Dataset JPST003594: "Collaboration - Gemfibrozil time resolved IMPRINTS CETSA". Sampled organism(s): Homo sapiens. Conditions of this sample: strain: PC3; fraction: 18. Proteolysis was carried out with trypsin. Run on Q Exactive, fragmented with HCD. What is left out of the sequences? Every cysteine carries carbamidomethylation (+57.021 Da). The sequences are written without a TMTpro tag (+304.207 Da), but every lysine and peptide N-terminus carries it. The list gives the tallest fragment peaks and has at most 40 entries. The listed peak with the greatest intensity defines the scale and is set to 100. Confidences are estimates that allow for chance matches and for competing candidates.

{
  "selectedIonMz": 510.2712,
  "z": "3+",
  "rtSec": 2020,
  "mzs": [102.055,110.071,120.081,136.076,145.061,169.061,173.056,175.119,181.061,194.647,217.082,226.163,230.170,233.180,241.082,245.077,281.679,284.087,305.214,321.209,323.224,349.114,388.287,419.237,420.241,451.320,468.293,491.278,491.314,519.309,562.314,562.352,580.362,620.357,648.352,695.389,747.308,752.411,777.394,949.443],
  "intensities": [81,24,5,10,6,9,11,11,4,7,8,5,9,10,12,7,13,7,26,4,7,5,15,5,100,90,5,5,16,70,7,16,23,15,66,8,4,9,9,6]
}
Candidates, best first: {"DVEEGDEK": "99%"}
Formula: C52[13C]14H107N11[15N]4O25
Calculated monoisotopic mass: 1527.7914 Da
Matched intensity: 78%
Bond coverage: 7 of 7
Protein match: Ribosome maturation protein SBDS (SBDS, Q9Y3A5)
Species: Homo sapiens
Neutral mass: 1527.792 Da
Stretches of unproven order: none
Assignments: y1 at 451.320 | y1 2+ at 226.163 | y2 at 580.362 | y3 at 695.389 | y4 at 752.411 | b1 at 420.241 | b2 at 519.309 | b3 at 648.352 | b4 at 777.394 | b6 at 949.443 | y2-H2O at 562.352 | y2-H2O 2+ at 281.679 | a2 at 491.314 | a3 at 620.357 | internal GD-CO at 145.061 | internal GD at 173.056 | internal DE-CO at 217.082 | internal DE at 245.077 | Imm-E at 102.055 | tag ion at 305.214